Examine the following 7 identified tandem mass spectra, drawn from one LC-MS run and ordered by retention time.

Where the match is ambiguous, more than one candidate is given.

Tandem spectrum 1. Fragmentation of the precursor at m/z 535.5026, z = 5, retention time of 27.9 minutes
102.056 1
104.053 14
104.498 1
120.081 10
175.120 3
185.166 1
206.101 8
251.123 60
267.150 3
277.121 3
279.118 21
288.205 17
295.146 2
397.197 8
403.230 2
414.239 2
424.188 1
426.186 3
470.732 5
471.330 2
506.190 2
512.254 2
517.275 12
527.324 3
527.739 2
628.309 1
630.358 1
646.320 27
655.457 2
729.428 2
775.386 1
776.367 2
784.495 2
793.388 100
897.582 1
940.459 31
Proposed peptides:
1. KGEVLLEANHPMTQEVLEALPVKK (0.90)
Modified residues: none
Chemical formula: C119H201N31O36S
Calculated monoisotopic mass: 2672.4571 Da
Share of listed intensity explained: 8%
Source protein: DNA-directed RNA polymerase subunit beta (rpoB, A0A4P6HLU9)
Neutral mass: 2672.477 Da
Order taken from the database: K1-V4, L6-V16, A19-L20, P21-K24
Fragment assignments: 471.330 (y4) | 655.457 (y6 +AL) | 784.495 (y7 +E) | 897.582 (y8 +L) | 414.239 (b4) | 527.324 (b5 +L) | 102.056 (imm(E)) | 104.053 (imm(M))
Probably co-isolated: MFFENDIR, charge 2, m/z 536.25; its peaks: 175.120 (y1) | 279.118 (b2) | 288.205 (y2) | 403.230 (y3) | 426.186 (b3) | 517.275 (y4) | 646.320 (y5) | 793.388 (y6) | 940.459 (y7)

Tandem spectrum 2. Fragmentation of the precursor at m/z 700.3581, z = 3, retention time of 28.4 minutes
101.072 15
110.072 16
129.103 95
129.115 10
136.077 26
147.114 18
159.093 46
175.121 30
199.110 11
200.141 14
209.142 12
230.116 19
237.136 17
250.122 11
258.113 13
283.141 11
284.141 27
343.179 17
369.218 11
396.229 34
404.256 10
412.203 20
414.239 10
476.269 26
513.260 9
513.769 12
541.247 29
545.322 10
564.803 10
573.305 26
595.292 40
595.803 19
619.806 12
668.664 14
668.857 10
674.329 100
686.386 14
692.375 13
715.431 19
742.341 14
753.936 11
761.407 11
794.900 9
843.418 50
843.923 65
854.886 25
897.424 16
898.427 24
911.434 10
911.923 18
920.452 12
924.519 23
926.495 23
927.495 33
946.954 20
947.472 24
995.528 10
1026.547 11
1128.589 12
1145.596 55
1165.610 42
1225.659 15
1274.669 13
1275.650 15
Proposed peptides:
1. QTAIPWQEPTWEEVKEK (0.99)
Modified residues: none
Chemical formula: C96H143N23O30
Calculated monoisotopic mass: 2098.0371 Da
Share of listed intensity explained: 41%
Source protein: tRNA(5-methylaminomethyl-2-thiouridylate) methyltransferase (C3Y92_01510, A0A4P6HGC1)
Neutral mass: 2098.052 Da
Order taken from the database: Q1-T2, A3-I4, W6-E8, P9-T10, E12-V14, K15-E16
Fragment assignments: 147.114 (y1 +K) | 404.256 (y3 +KE) | 761.407 (y6 +EEV) | 947.472 (y7 +W) | 1145.596 (y9 +PT) | 573.305 (y9 2+) | 794.900 (y12 2+ +WQE) | 843.418 (y13 2+ +P) | 230.116 (b2 +QT) | 414.239 (b4 +AI) | 129.103 (y1-H2O) | 1128.589 (y9-NH3) | 926.495 (y15-H2O 2+) | 283.141 (b3-H2O) | 396.229 (b4-H2O) | 101.072 (a1) | 412.203 (int(PWQ)) | 541.247 (int(PWQE)) | 159.093 (imm(W)) | 843.923 (y13 2+ M+1)

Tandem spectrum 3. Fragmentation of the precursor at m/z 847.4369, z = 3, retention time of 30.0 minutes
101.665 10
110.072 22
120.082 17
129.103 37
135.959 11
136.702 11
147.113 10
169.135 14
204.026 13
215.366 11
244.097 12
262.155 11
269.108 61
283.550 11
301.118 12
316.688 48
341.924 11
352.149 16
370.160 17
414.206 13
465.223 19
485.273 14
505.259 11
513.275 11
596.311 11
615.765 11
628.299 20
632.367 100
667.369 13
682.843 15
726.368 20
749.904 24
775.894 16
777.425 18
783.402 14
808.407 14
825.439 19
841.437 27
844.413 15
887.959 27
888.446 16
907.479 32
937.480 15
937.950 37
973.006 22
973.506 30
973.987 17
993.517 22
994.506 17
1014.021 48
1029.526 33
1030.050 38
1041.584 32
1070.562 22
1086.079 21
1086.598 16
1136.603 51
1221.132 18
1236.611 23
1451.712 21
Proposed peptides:
1. MHTIIAVSSEGPTLADAVDPRFGR (0.90)
Modified residues: none
Chemical formula: C110H178N32O35S
Calculated monoisotopic mass: 2539.2853 Da
Share of listed intensity explained: 45%
Source protein: Dinitrogenase iron-molybdenum cofactor biosynthesis protein (C3Y92_04255, A0A4P6HJ72)
Neutral mass: 2539.289 Da
Order taken from the database: M1-H2, S9-D19, P20-R24
Fragment assignments: 632.367 (y5) | 316.688 (y5 2+) | 844.413 (y16 2+) | 887.959 (y17 2+ +S) | 937.480 (y18 2+ +V) | 973.006 (y19 2+ +A) | 1029.526 (y20 2+ +I) | 1086.079 (y21 2+ +I) | 1136.603 (y22 2+ +T) | 269.108 (b2 +MH) | 370.160 (b3 +T) | 596.311 (b5 +II) | 667.369 (b6 +A) | 352.149 (b3-H2O) | 465.223 (b4-H2O) | 888.446 (b18-H2O 2+) | 994.506 (b20-H2O 2+) | 841.437 (parent-H2O 3+) | 110.072 (imm(H)) | 120.082 (imm(F)) | 973.506 (y19 2+ M+1)

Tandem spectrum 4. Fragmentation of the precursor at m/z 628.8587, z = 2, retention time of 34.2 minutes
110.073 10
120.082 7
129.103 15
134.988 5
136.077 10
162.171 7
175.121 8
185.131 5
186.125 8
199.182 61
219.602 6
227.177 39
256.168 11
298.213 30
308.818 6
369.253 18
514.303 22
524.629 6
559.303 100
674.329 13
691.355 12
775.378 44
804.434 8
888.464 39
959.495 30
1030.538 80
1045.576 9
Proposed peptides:
1. LLAALTDPWTR (0.99)
Modified residues: none
Chemical formula: C58H93N15O16
Calculated monoisotopic mass: 1255.6925 Da
Share of listed intensity explained: 79%
Source protein: Methyltransferase domain-containing protein (C3Y92_06625, A0A4P6HJ96)
Neutral mass: 1255.703 Da
Order taken from the database: P8-T10
Fragment assignments: 175.121 (y1 +R) | 559.303 (y4 +PWT) | 674.329 (y5 +D) | 775.378 (y6 +T) | 888.464 (y7 +L) | 959.495 (y8 +A) | 1030.538 (y9 +A) | 227.177 (b2 +LL) | 298.213 (b3 +A) | 369.253 (b4 +A) | 199.182 (a2) | 185.131 (int(LA)) | 256.168 (int(LAA))

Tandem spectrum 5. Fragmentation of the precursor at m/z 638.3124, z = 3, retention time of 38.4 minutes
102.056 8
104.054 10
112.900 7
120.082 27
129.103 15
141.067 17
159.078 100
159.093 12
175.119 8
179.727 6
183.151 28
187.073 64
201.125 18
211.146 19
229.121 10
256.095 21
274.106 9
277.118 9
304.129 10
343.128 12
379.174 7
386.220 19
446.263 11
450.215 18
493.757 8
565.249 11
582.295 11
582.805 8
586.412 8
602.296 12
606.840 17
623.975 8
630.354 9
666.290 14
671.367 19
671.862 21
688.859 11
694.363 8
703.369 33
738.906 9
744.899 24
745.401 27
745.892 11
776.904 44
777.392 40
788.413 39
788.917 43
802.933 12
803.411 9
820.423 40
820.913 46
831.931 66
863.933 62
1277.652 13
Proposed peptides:
1. DASSFELIRDLTDAGM(+15.99)R (0.99)
Modified residues: oxidation on M16
Chemical formula: C79H129N23O30S
Calculated monoisotopic mass: 1911.8996 Da
Share of listed intensity explained: 71%
Source protein: UDP-glucose 6-dehydrogenase (C3Y92_12650, A0A4P6I2H5)
Neutral mass: 1911.915 Da
Order taken from the database: D1-A2, E6-L7, I8-L11, G15-M16
Fragment assignments: 175.119 (y1 +R) | 379.174 (y3 +GM(+15.99)) | 450.215 (y4 +A) | 565.249 (y5 +D) | 666.290 (y6 +T) | 582.295 (y10 2+) | 703.369 (y12 2+ +EL) | 776.904 (y13 2+ +F) | 820.423 (y14 2+ +S) | 863.933 (y15 2+ +S) | 187.073 (b2 +DA) | 274.106 (b3 +S) | 386.220 (y4-CH4SO) | 602.296 (y6-CH4SO) | 671.367 (y12-CH4SO 2+) | 694.363 (y12-H2O 2+) | 744.899 (y13-CH4SO 2+) | 788.413 (y14-CH4SO 2+) | 831.931 (y15-CH4SO 2+) | 256.095 (b3-H2O) | 343.128 (b4-H2O) | 159.078 (a2) | 201.125 (int(DL-CO)) | 229.121 (int(DL)) | 277.118 (int(FE)) | 102.056 (imm(E)) | 104.054 (imm(M)) | 120.082 (imm(F)) | 671.862 (y12-CH4SO 2+ M+1) | 745.401 (y13-CH4SO 2+ M+1) | 788.917 (y14-CH4SO 2+ M+1)

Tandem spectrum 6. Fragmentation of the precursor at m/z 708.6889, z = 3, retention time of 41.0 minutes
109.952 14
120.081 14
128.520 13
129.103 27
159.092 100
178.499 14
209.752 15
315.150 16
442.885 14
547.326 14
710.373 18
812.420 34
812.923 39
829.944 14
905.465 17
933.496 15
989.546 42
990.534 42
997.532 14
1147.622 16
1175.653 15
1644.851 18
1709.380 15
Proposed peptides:
1. AGWWGFAAMGVGPVKEFEGK (0.90)
Modified residues: none
Chemical formula: C101H142N24O25S
Calculated monoisotopic mass: 2123.0299 Da
Share of listed intensity explained: 60%
Source protein: DUF4198 domain-containing protein (C3Y92_07525, A0A4P6HKP7)
Neutral mass: 2123.045 Da
Order taken from the database: A1-W3, G5-F6, A7-V11, P13-K20
Fragment assignments: 933.496 (y8) | 990.534 (y9 +G) | 710.373 (y14 2+) | 812.420 (y16 2+ +GF) | 905.465 (y17 2+ +W) | 315.150 (b3 +AGW) | 129.103 (y1-H2O) | 120.081 (imm(F)) | 159.092 (imm(W)) | 812.923 (y16 2+ M+1)

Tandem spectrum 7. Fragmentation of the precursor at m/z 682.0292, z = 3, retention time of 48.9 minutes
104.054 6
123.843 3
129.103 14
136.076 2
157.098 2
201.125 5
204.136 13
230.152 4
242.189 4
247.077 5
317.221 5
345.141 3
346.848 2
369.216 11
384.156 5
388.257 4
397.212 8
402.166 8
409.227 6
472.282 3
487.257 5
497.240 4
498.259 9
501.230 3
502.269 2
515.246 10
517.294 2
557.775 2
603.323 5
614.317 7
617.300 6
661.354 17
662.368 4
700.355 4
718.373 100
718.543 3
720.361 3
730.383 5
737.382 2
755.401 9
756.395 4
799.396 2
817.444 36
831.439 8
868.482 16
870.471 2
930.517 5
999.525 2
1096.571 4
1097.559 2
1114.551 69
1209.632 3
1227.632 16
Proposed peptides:
1. (-17.03)-QTAITKELMDIVGGSEALKG (0.99)
Modified residues: cyclisation to pyroglutamate on the N-terminus
Chemical formula: C88H150N22O31S
Calculated monoisotopic mass: 2043.0558 Da
Share of listed intensity explained: 80%
Source protein: ATP synthase gamma chain (atpG, A0A4P6HS73)
Neutral mass: 2043.066 Da
Order taken from the database: Q1-I4, K6-E7, G14-S15, K19-G20
Fragment assignments: 204.136 (y2 +KG) | 317.221 (y3 +L) | 388.257 (y4 +A) | 517.294 (y5 +E) | 661.354 (y7 +GS) | 718.373 (y8 +G) | 817.444 (y9 +V) | 409.227 (y9 2+) | 930.517 (y10 +I) | 397.212 (b4) | 498.259 (b5 +T) | 755.401 (b7 +KE) | 868.482 (b8 +L) | 999.525 (b9 +M) | 1114.551 (b10 +D) | 557.775 (b10 2+) | 1227.632 (b11 +I) | 614.317 (b11 2+) | 700.355 (y8-H2O) | 737.382 (b7-H2O) | 1209.632 (b11-H2O) | 369.216 (a4) | 129.103 (int(VG-CO)) | 157.098 (int(VG)) | 230.152 (int(TK)) | 242.189 (int(LK)) | 247.077 (int(MD)) | 345.141 (int(GSEA)) | 472.282 (int(ITKE)) | 502.269 (int(KELM)) | 104.054 (imm(M))

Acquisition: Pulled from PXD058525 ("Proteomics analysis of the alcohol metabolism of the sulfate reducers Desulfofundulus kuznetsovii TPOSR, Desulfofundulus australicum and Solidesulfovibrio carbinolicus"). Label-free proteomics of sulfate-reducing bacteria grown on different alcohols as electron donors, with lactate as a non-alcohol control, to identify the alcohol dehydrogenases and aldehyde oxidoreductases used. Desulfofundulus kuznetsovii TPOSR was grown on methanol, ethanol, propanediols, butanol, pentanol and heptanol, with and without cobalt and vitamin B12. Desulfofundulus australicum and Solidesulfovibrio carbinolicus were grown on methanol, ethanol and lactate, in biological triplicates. Mid-exponential cells pelleted, sonicated, reduced (DTT), urea-denatured, acrylamide-alkylated, protein aggregation capture on magnetic beads, on-bead trypsin digestion, C8 cleanup; label-free nLC-MS/MS on Orbitrap Exploris 480. Recorded for this sample: material: cells; genotype: wild type; treatment: electron donor: ethanol; dose: 20 mM; medium: sulfate basal medium with cobalt and vitamin B12; time: mid-exponential phase. Protein digestion was performed with trypsin. For these measurements the instrument was Orbitrap Exploris 480 and fragmentation was done by HCD.